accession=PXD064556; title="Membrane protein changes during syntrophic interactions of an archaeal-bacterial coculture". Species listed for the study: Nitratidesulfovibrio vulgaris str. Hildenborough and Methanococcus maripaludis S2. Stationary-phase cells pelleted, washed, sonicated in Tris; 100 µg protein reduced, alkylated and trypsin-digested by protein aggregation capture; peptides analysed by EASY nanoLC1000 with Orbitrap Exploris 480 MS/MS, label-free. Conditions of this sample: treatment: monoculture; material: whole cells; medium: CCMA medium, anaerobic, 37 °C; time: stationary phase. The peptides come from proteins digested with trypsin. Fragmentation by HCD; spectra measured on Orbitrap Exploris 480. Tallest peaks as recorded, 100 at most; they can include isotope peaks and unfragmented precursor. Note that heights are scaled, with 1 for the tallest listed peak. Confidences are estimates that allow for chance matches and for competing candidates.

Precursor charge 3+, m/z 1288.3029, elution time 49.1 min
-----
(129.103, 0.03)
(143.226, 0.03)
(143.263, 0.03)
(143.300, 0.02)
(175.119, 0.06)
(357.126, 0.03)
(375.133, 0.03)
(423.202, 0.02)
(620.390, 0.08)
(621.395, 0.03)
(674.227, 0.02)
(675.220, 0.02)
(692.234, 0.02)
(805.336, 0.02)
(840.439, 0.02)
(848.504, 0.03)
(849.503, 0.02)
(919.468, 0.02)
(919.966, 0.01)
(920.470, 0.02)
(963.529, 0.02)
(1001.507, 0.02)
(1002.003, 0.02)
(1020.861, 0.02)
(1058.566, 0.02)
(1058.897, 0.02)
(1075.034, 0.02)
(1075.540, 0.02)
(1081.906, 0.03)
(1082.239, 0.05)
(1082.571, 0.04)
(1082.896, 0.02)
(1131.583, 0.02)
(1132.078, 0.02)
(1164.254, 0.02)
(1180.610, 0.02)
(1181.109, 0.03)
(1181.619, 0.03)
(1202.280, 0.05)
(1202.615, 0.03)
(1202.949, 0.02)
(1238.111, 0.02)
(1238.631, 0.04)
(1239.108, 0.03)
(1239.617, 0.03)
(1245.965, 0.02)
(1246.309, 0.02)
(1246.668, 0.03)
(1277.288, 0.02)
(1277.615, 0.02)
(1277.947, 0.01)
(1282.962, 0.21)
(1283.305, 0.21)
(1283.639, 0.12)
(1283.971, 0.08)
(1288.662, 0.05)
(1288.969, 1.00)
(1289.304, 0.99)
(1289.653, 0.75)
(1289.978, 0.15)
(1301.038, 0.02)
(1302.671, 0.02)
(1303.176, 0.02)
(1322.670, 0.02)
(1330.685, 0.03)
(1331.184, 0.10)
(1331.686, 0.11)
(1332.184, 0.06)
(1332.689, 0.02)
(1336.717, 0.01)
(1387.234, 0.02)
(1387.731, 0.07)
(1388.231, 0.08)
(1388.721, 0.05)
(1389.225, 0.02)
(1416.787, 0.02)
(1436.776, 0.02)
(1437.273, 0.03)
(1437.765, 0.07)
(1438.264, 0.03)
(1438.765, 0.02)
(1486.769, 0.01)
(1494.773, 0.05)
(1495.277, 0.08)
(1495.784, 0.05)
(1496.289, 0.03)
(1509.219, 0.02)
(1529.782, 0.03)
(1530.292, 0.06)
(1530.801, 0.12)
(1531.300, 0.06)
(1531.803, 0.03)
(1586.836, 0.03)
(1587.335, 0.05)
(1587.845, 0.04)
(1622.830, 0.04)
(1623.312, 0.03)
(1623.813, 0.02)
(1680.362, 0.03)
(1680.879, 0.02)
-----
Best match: EMNMDALADVLGKDVLFYGTPSFRNDDLDFAVKR 0.99
Mods: none
Theoretical neutral mass: 3861.8706 Da
Mass error: +4.2 ppm
Share of listed intensity explained: 20%
Cleavages seen: 14 of 33
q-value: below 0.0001
Observed mass: 3861.887 Da
Residues the ladder does not order: E1-N3, M4-A6, A8-D9, G12-K13, V15-Y18, G19-T20, P21-D26, L28-D29, F30-K33
Labelled peaks:
175.119: y1
357.126: b3-H2O
375.133: b3
620.390: y5
621.395: y5 isotope
674.227: b6-H2O
675.220: b6-NH3
692.234: b6
805.336: b7
840.439: y14++
848.504: y7
849.503: y7 isotope
919.468: y16++
919.966: y16++ isotope
920.470: y16++ 2nd isotope
963.529: y8
1180.610: y20++
1181.109: y20++ isotope
1181.619: y20++ 2nd isotope
1238.111: y21++
1330.685: y23++
1331.184: y23++ isotope
1331.686: y23++ 2nd isotope
1332.184: y23++ 3rd isotope
1387.234: y24++
1436.776: y25++
1437.273: y25++ isotope
1437.765: y25++ 2nd isotope
1438.264: y25++ 3rd isotope
1529.782: y27++
1530.292: y27++ isotope
1530.801: y27++ 2nd isotope
1531.300: y27++ 3rd isotope